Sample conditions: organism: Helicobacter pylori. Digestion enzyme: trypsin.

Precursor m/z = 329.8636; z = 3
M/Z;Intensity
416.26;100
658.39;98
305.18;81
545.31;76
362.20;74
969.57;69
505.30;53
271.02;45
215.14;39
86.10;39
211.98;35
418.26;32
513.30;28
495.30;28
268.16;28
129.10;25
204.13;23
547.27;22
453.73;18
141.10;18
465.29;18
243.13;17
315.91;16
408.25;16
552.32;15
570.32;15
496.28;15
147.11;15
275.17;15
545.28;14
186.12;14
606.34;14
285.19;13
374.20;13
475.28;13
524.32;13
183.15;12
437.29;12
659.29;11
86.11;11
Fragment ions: 147.11 = y1 +K; 305.18 = y3 +SA; 418.26 = y4 +L; 505.30 = y5 +S; 606.34 = y6 +T; 186.12 = b1 +[Carbamidomethyl]-K; 285.19 = b2 +V; 570.32 = b5 +PTS; 268.16 = b2-NH3; 465.29 = b4-H2O; 552.32 = b5-H2O
Rank 1: [Carbamidomethyl]-KVPTSLSAK
Reliability: weak
Other contenders: K[Carbamidomethyl]VPTSLSAK, weak
The peaks do not settle the modification site.
Protein: Cytotoxicity-associated immunodominant antigen (cagA, Q9ZLT1); Position in protein: 1032-1040; Precursor neutral mass: 986.569 Da